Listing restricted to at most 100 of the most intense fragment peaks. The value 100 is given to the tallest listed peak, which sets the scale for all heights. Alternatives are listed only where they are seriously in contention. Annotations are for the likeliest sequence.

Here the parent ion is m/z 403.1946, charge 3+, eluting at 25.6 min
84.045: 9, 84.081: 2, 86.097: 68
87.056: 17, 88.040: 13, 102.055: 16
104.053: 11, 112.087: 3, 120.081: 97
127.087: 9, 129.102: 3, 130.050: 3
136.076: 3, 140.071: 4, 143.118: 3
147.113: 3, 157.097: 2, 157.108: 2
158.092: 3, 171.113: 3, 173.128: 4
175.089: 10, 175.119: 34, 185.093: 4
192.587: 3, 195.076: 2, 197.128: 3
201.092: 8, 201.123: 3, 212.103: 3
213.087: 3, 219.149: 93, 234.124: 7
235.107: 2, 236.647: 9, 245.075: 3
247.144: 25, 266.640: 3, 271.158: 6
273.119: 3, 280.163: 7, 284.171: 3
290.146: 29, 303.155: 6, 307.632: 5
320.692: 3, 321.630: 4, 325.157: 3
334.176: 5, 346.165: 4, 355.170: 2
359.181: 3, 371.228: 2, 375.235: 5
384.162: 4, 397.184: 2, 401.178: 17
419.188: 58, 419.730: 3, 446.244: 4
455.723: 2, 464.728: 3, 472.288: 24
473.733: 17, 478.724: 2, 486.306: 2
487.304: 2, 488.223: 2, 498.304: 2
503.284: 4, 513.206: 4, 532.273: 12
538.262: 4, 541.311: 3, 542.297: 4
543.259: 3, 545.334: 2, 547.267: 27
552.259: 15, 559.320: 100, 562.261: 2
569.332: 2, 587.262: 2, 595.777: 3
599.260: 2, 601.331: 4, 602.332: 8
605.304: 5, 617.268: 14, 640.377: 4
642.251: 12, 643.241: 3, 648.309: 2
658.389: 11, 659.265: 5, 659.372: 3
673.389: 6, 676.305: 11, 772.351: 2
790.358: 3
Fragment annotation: 175.119 is y1 +R, 290.146 is y2 +D, 419.188 is y3 +E, 532.273 is y4 +I, 266.640 is y4 2+, 790.358 is y6 +EE, 473.733 is y7 2+ +R, 547.267 is b4, 676.305 is b5 +E, 157.108 is y1-H2O, 158.092 is y1-NH3, 273.119 is y2-NH3, 401.178 is y3-H2O, 201.092 is y3-H2O 2+, 464.728 is y7-H2O 2+, 538.262 is y8-H2O 2+, 87.056 is a1, 234.124 is a2, 648.309 is a5, 245.075 is int. ED, 562.261 is int. FREE, 84.045 is Imm-E-H2O, 86.097 is Imm-L/I, 88.040 is Imm-D, 102.055 is Imm-E, 112.087 is Imm-R-NH3, 120.081 is Imm-F
First choice: NFREEIEDR
Chance of being right: 0.99
Mods: none
Calculated mass: 1206.5629 Da
Mass error: -0.8 ppm
Cleavages seen: 7 of 8
Protein: NADH-quinone oxidoreductase chain 1 (nqo1, P29913)
Location: 408-416
Protein's organism: Paracoccus denitrificans
Measured neutral mass: 1206.562 Da
Residues whose order the peaks leave open: N1-F2
Likely co-fragmented peptide: FVSPTVR (2+), giving 247.144 is b2, 334.176 is b3, 375.235 is y3, 472.288 is y4, 559.320 is y5, 658.389 is y6

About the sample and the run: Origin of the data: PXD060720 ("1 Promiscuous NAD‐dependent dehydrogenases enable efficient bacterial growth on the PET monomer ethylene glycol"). Sampled organism(s): Paracoccus denitrificans SD1. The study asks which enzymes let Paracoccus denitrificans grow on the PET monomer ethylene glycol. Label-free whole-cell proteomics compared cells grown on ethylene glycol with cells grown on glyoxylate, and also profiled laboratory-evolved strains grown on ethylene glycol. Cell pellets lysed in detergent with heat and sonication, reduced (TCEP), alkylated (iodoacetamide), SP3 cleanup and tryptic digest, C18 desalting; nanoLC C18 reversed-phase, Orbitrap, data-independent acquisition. The sample: material: cells. The digest was prepared with trypsin. Peptides were fragmented with HCD and the spectra were recorded on Orbitrap Exploris 480.